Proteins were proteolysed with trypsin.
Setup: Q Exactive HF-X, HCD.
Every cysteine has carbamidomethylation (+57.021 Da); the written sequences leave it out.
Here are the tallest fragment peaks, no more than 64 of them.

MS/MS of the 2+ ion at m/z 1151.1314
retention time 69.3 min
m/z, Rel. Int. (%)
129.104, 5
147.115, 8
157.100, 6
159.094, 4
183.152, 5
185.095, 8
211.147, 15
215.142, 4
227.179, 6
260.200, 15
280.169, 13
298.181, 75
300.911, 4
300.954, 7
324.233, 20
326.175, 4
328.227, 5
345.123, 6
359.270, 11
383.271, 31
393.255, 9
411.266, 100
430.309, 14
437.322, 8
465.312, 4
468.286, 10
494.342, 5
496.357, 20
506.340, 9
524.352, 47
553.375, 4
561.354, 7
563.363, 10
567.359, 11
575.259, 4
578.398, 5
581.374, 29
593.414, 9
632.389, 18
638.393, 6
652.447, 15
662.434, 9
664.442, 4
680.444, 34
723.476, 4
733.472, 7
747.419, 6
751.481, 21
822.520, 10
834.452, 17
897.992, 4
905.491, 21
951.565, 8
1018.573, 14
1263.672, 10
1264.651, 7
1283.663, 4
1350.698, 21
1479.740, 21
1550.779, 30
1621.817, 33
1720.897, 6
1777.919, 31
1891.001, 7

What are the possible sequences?
SPLLIGVAAESNMLASDAMAVIK (0.99)

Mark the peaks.
y1-H2O (129.104) | y1 (147.115) | a2 (157.100) | int. PL-CO (183.152) | b2 (185.095) | int. PL (211.147) | int. LL (227.179) | y2 (260.200) | b3-H2O (280.169) | b3 (298.181) | int. PLL (324.233) | y3 (359.270) | a4 (383.271) | b4-H2O (393.255) | b4 (411.266) | y4 (430.309) | int. PLLI (437.322) | int. PLLIG (494.342) | a5 (496.357) | b5-H2O (506.340) | b5 (524.352) | a6 (553.375) | y5 (561.354) | b6-H2O (563.363) | b6 (581.374) | int. PLLIGV (593.414) | y6 (632.389) | a7 (652.447) | b7-H2O (662.434) | b7 (680.444) | b8-H2O (733.472) | y7 (747.419) | b8 (751.481) | b9 (822.520) | y8 (834.452) | y9 (905.491) | b10 (951.565) | y10 (1018.573) | y12 (1263.672) | y13 (1350.698) | y14 (1479.740) | y15 (1550.779) | y16 (1621.817) | y17 (1720.897) | y18 (1777.919) | y19 (1891.001)

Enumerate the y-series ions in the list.
y1, y2, y3, y4, y5, y6, y7, y8, y9, y10, y12, y13, y14, y15, y16, y17, y18 and y19.

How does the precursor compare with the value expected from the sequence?
Theoretical m/z = 1151.1133, thus error = +15.7 ppm.

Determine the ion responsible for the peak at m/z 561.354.
m/z 561.354 is due to y5, that is, the last 5 residues (MAVIK), charge 1+.